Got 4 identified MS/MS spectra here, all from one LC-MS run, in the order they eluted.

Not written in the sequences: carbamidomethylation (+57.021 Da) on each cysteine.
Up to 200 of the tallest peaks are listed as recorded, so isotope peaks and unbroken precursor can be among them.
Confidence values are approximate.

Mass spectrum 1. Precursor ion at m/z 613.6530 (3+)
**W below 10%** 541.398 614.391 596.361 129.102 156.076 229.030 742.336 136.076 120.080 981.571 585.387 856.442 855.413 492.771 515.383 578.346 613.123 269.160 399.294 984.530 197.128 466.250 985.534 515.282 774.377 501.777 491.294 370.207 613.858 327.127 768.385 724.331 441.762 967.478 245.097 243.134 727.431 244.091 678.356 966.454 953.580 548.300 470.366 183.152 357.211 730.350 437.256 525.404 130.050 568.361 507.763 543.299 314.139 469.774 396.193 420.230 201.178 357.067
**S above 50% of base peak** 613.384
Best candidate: KVKELEEQLENETLH (prob. 0.90)
Chemical formula: C79H131N21O29
Monoisotopic mass: 1837.9422 Da
Organism: Homo sapiens
Assigned peaks: 156.076 [y(1)], 742.336 [y(6)], 855.413 [y(7)], 492.771 [b(8)++], 269.160 [y(2)], 984.530 [b(8)], 985.534 [b(8) 13C], 370.207 [y(3)], 724.331 [y(6)-H2O], 727.431 [b(6)], 966.454 [y(8)-NH3], 357.211 [VKE internal], 420.230 [b(7)-NH3++]

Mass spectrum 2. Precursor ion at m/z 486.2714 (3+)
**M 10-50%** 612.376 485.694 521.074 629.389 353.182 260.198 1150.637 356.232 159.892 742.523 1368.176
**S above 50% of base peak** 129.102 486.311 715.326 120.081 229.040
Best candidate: KQVEDDIQQLLK (prob. 0.90)
Chemical formula: C63H109N17O22
Monoisotopic mass: 1455.7933 Da
Organism: Homo sapiens
Assigned peaks: 129.102 [y(1)-H2O], 715.326 [b(6)], 120.081 [b(2)-H2O++], 612.376 [y(5)-NH3], 629.389 [y(5)], 260.198 [y(2)], 356.232 [b(3)]

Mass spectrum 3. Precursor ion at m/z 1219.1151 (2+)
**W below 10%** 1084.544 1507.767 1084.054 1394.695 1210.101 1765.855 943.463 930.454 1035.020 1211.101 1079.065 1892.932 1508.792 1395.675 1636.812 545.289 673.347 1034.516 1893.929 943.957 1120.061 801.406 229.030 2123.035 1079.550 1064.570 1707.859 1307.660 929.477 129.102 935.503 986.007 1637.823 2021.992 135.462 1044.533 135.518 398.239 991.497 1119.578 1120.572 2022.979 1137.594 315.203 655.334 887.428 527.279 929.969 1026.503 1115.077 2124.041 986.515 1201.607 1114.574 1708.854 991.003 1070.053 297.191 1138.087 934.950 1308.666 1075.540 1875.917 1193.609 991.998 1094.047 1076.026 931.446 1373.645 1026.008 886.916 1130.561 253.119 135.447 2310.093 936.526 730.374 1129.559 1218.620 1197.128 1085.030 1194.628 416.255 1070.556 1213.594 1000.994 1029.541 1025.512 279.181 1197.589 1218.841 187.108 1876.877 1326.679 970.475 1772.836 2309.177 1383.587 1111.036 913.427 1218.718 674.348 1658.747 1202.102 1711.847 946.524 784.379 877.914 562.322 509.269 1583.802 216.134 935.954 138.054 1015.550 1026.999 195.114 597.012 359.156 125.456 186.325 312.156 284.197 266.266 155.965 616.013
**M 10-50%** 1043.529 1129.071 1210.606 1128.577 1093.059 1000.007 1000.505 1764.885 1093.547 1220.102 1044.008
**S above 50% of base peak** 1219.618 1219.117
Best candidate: KSVTEQGAELSNEERNLLSVAY (prob. 0.99)
Chemical formula: C103H169N29O39
Monoisotopic mass: 2436.2132 Da
Organism: Homo sapiens
Assigned peaks: 1219.618 [prec++ 13C], 1219.117 [prec++], 1043.529 [b(10)], 1129.071 [b(21)++ 13C], 1210.606 [prec-NH3++], 1128.577 [b(21)++], 1093.059 [b(20)++], 1000.007 [b(18)++], 1000.505 [b(18)++ 13C], 1764.885 [y(16)], 1507.767 [y(13)], 1084.054 [b(20)-H2O++], 1394.695 [y(12)], 1210.101 [prec-H2O++], 943.463 [b(17)++], 930.454 [b(9)], 1035.020 [b(19)-H2O++ 13C], 1211.101 [prec-NH3++ 13C], 1892.932 [y(17)], 1636.812 [y(14)], 545.289 [b(5)], 673.347 [b(6)], 1034.516 [b(19)-H2O++], 1893.929 [y(17) 13C], 943.957 [b(17)++ 13C], 1120.061 [b(21)-NH3++], 801.406 [b(8)], 2123.035 [y(19)], 1064.570 [y(9)], 1707.859 [y(15)], 1307.660 [y(11)], 1637.823 [y(14) 13C], 2021.992 [y(18)], 1044.533 [b(10) 13C], 398.239 [b(4)-H2O], 991.497 [b(18)-H2O++ 13C], 1119.578 [b(21)-H2O++], 1120.572 [b(21)-NH3++ 13C], 2022.979 [y(18) 13C], 315.203 [b(3)], 655.334 [b(6)-H2O], 527.279 [b(5)-H2O], 2124.041 [y(19) 13C], 1708.854 [y(15) 13C], 991.003 [b(18)-H2O++], 297.191 [b(3)-H2O], 934.950 [b(17)-NH3++], 1308.666 [y(11) 13C], 1875.917 [y(17)-NH3], 1193.609 [y(10)], 991.998 [b(18)-H2O++ 13C2], 1373.645 [b(13)], 886.916 [b(16)++], 1130.561 [b(11)], 253.119 [y(2)], 730.374 [b(7)], 416.255 [b(4)], 1025.512 [b(10)-H2O], 187.108 [SV internal], 1772.836 [b(16)], 913.427 [b(9)-NH3], 674.348 [b(6) 13C], 784.379 [b(8)-NH3], 877.914 [b(16)-H2O++], 216.134 [b(2)], 359.156 [TEQ internal]

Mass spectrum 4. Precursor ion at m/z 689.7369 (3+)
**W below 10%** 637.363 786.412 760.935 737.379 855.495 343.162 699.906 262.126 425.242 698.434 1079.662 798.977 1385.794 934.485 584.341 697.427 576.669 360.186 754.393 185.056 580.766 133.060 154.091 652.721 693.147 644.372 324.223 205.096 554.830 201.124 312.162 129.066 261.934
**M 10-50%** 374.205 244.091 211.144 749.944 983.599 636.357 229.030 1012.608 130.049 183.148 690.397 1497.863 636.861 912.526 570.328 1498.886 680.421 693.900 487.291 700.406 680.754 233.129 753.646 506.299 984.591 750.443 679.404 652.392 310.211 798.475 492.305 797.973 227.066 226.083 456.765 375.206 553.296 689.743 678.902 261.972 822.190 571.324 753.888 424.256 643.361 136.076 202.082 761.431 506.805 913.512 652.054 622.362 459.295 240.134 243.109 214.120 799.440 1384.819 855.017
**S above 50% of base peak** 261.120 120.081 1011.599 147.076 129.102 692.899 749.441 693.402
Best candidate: KTRIAEVGGVPYLLPLVNQ (prob. 0.99)
Chemical formula: C95H159N25O26
Monoisotopic mass: 2066.1888 Da
Organism: Homo sapiens
Assigned peaks: 261.120 [y(2)], 1011.599 [b(10)], 147.076 [y(1)], 692.899 [b(13)++], 749.441 [b(14)++], 693.402 [b(13)++ 13C], 374.205 [PYL internal], 244.091 [y(2)-NH3], 211.144 [LP internal], 749.944 [b(14)++ 13C], 983.599 [a(10)], 636.357 [b(12)++], 1012.608 [b(10) 13C], 130.049 [y(1)-NH3], 183.148 [LP-CO internal], 1497.863 [b(14)], 636.861 [b(12)++ 13C], 912.526 [b(9)], 570.328 [y(5)], 693.900 [b(13)++ 13C2], 487.291 [PYLL internal], 506.299 [b(10)++], 750.443 [b(14)++ 13C2], 310.211 [PLV internal], 798.475 [b(15)++ 13C], 797.973 [b(15)++], 456.765 [b(9)++], 375.206 [PYL internal 13C], 553.296 [y(5)-NH3], 424.256 [PLVN internal], 136.076 [Y immonium], 506.805 [b(10)++ 13C], 243.109 [y(2)-H2O], 214.120 [VN internal], 1384.819 [b(13)], 637.363 [b(12)++ 13C2], 855.495 [b(8)], 343.162 [y(3)-NH3], 262.126 [y(2) 13C], 798.977 [b(15)++ 13C2], 584.341 [PYLLP internal], 697.427 [PYLLPL internal], 360.186 [y(3)], 554.830 [b(11)++], 129.066 [y(1)-H2O]

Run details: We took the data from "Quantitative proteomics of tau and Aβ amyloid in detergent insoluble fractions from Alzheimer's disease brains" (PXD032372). Sample species: Homo sapiens. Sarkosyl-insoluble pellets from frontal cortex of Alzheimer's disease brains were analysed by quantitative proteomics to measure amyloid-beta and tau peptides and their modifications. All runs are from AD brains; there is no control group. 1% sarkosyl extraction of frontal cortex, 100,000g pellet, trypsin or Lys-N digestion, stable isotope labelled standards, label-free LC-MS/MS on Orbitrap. Digest: Lys-N. Which instrument and fragmentation? Orbitrap Eclipse and HCD.